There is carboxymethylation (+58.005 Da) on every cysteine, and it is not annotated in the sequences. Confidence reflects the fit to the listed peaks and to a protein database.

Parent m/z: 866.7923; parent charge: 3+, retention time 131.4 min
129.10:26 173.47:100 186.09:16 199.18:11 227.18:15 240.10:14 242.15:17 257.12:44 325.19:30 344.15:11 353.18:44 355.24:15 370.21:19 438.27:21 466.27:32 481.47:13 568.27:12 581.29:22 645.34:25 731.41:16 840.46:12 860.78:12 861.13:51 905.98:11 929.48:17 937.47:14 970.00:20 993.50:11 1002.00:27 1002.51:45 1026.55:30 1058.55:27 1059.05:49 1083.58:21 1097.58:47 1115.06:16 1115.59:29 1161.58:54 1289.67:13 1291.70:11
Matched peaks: none made
Best hit: not identified

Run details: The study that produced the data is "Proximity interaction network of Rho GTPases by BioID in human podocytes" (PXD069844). Sample source (organism): Homo sapiens. The sample: material: immortalized podocytes, streptavidin pulldown. Digested with trypsin. The data come from Orbitrap Fusion.